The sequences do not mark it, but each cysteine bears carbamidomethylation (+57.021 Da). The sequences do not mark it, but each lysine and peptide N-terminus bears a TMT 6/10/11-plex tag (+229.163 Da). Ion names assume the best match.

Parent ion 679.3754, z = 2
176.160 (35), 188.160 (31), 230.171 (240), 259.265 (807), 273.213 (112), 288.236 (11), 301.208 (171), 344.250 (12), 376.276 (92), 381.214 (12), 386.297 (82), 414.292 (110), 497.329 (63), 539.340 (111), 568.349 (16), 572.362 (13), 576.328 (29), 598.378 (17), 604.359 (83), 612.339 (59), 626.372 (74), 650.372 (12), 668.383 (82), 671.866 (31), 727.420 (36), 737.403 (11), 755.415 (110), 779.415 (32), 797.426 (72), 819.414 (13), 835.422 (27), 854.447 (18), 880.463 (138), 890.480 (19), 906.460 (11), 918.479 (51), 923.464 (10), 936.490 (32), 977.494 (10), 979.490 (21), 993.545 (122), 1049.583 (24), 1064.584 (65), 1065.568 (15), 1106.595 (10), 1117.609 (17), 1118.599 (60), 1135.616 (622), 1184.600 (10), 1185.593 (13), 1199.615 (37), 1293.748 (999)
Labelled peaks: 230.171 (tag ion), 273.213 (a1), 301.208 (b1), 376.276 (y1), 386.297 (a2), 414.292 (b2), 497.329 (b3-CH4SO), 539.340 (y2), 626.372 (b4-CH4SO), 650.372 (y3-H2O), 668.383 (y3), 755.415 (b5-CH4SO), 779.415 (y4-H2O), 797.426 (y4), 819.414 (b5), 880.463 (y5-CH4SO), 918.479 (b6-CH4SO), 993.545 (y6-CH4SO)
Potential peptides:
- ALM[Oxidation]EEYK | 99%
Mods: oxidation on M3
Elemental formula: C55[13C]8H102N10[15N]2O18S
Bond coverage: 6 of 6
Stretches of unproven order: none

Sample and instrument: The biological source of the sample is Bacillus subtilis PY79. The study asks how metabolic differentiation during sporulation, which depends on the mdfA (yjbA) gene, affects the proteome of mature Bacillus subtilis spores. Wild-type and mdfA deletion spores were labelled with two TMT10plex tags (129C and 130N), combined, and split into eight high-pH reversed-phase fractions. The protease here was trypsin. Acquisition instrument: Orbitrap Fusion.